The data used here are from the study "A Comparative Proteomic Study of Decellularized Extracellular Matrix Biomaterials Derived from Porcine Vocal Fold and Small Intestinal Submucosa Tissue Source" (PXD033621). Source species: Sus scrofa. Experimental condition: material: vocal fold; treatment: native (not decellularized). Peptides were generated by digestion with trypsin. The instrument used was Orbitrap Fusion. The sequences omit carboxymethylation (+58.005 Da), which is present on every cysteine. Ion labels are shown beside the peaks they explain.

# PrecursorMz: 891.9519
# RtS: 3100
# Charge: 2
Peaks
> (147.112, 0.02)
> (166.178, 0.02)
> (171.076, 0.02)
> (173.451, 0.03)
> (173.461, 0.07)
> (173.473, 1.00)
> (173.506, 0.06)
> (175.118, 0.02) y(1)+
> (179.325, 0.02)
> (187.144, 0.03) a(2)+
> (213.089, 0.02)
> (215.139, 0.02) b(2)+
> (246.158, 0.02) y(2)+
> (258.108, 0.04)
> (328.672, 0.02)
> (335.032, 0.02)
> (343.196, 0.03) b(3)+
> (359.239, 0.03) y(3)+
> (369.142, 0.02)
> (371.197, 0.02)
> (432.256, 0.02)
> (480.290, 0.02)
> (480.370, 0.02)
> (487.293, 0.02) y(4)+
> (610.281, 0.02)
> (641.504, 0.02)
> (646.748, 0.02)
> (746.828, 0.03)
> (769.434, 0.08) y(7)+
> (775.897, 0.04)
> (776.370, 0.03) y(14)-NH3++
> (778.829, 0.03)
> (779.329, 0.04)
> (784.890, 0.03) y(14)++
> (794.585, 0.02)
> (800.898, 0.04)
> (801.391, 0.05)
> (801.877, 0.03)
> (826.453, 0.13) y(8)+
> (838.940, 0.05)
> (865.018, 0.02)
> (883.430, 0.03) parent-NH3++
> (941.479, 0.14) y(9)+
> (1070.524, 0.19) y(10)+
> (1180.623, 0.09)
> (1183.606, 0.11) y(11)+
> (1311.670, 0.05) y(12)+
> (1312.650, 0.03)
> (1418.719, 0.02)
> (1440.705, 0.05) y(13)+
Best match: TLQEQLEN[Deamidated]GPNAQLAR, probability 0.99
Calculated mass: 1781.8908 Da | Mass error: -0.9 ppm | Explained intensity: 34% | Bonds covered: 12 of 15 | Neutral mass: 1781.889 Da